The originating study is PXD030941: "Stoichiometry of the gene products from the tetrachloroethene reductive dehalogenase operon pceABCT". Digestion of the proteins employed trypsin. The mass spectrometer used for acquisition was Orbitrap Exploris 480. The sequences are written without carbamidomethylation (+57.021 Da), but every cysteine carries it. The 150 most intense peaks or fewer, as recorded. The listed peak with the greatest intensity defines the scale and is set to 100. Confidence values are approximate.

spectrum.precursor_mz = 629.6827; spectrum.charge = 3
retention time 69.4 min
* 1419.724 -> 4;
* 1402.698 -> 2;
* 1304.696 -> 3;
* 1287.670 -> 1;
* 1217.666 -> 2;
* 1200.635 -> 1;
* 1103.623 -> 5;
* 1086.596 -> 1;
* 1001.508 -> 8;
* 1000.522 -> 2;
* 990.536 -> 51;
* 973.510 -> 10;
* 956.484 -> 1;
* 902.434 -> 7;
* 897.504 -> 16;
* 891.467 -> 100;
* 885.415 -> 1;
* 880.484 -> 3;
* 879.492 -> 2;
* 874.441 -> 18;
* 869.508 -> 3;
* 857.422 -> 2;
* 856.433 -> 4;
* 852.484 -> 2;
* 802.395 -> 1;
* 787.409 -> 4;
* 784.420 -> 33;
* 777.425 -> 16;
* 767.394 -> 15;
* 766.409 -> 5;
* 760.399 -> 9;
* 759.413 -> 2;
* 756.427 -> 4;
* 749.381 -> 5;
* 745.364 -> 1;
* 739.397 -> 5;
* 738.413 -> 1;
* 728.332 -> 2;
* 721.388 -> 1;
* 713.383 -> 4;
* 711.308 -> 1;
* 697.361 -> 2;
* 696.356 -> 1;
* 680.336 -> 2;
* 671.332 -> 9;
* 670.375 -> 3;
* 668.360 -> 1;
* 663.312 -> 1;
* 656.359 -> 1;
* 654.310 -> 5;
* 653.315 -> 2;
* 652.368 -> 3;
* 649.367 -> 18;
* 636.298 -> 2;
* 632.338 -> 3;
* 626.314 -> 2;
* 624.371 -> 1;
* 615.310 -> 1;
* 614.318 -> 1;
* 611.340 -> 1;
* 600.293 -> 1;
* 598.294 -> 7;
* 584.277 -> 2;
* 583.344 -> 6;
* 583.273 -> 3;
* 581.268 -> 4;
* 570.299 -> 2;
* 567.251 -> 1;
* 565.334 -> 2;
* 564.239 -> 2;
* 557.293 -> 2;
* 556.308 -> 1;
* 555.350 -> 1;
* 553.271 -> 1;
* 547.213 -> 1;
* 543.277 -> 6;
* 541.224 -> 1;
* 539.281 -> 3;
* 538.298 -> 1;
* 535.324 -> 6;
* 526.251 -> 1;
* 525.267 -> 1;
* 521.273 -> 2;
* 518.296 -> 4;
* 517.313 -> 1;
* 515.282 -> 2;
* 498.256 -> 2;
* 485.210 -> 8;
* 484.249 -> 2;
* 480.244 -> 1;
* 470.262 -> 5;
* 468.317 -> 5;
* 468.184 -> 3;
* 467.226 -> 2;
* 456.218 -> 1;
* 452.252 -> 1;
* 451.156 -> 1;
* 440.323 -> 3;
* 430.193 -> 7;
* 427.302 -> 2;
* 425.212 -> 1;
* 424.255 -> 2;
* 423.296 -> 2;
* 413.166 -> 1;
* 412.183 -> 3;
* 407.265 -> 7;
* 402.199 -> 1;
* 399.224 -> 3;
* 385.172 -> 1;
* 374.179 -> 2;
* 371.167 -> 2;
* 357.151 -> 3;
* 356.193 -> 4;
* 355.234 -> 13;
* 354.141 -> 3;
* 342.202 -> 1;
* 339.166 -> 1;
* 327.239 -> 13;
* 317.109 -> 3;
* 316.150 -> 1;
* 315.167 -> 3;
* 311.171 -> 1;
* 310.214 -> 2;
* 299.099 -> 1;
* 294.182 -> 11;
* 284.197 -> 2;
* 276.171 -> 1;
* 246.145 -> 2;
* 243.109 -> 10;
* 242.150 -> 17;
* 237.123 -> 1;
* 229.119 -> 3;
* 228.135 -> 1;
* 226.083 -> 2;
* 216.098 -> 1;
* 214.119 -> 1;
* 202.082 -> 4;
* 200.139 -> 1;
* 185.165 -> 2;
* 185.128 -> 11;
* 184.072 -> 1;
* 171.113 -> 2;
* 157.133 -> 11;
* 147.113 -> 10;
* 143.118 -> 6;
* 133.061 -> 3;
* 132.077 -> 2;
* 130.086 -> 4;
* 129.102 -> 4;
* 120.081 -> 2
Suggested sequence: IAGILDSNIVNQNQLFK
Reliability: 0.99
PTMs: none | Mass error: +0.1 ppm | Bond coverage: 15 of 16 | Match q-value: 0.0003 | Precursor neutral mass: 1886.026 Da
Fragment assignments:
y(1)	147.113
y(2)	294.182
y(3)	407.265
y(4)	535.324
y(5)	649.367
y(6)	777.425
y(7)	891.467
y(8)	990.536
y(9)	1103.623
y(10)	1217.666
y(11)	1304.696
y(12)	1419.724
b(2)	185.128
b(3)	242.150
b(4)	355.234
b(5)	468.317
b(6)	583.344
b(7)	670.375
b(8)	784.420
b(9)	897.504
y(1)-H2O	129.102
y(1)-NH3	130.086
y(2)-H2O	276.171
y(4)-H2O	517.313
y(4)-NH3	518.296
y(5)-NH3	632.338
y(6)-NH3	760.399
y(7)-NH3	874.441
y(8)-NH3	973.510
y(9)-NH3	1086.596
y(10)-NH3	1200.635
y(11)-NH3	1287.670
y(12)-NH3	1402.698
b(6)-H2O	565.334
b(7)-H2O	652.368
b(8)-H2O	766.409
b(8)-NH3	767.394
b(9)-H2O	879.492
b(9)-NH3	880.484
a(2)	157.133
a(4)	327.239
a(5)	440.323
a(6)	555.350
a(8)	756.427
a(9)	869.508
int. GI-CO	143.118
int. GI	171.113
int. SN-H2O	184.072
int. NI-CO	200.139
int. SN	202.082
int. VN	214.119
int. NI	228.135
int. LD	229.119
int. NQ	243.109
int. GIL	284.197
int. DSN-H2O	299.099
int. SNI	315.167
int. LDS	316.150
int. DSN	317.109
int. ILD	342.202
int. NQL	356.193
int. NQN	357.151
int. QNQ	371.167
int. GILD	399.224
int. LDSN	430.193
int. VNQN	456.218
int. QNQL	484.249
int. NQNQ	485.210
F immonium	120.081